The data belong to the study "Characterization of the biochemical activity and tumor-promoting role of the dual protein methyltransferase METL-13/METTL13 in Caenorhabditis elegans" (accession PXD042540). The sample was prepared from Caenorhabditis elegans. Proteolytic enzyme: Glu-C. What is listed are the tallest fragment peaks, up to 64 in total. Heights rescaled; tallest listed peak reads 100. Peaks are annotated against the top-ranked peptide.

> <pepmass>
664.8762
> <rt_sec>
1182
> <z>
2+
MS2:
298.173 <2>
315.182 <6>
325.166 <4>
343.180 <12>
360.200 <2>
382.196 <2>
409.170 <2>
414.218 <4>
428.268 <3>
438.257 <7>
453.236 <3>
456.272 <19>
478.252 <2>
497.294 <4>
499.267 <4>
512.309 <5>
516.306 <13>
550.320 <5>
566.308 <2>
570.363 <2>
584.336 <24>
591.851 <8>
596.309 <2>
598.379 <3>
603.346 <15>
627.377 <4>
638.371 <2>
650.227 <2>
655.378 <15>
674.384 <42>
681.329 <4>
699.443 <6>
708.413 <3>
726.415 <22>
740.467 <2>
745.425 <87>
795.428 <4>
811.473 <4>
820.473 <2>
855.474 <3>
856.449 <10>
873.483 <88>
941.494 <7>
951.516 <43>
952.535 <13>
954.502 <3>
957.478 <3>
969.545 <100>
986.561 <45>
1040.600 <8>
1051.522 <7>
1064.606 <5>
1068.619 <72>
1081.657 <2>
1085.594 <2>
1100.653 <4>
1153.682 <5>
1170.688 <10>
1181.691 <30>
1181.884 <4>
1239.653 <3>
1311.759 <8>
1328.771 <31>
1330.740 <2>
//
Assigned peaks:
- 516.306: y4
- 603.346: y5
- 674.384: y6
- 745.425: y7
- 873.483: y8
- 986.561: y9
- 550.320: y10++
- 1170.688: y11
- 584.336: b6
- 655.378: b7
- 726.415: b8
- 969.545: b10
- 1068.619: b11
- 1181.691: b12
- 855.474: y8-H2O
- 856.449: y8-NH3
- 1081.657: y10-H2O
- 708.413: b8-H2O
- 795.428: b9-H2O
- 952.535: b10-NH3
Likeliest peptide: ASALLQAASRVLE
Estimated probability: 0.99
Other contenders: none found
PTMs: none
Monoisotopic mass: 1327.7460 Da
Matched intensity: 70%
Taxon: Caenorhabditis elegans
Residues whose order the peaks leave open: A1-S2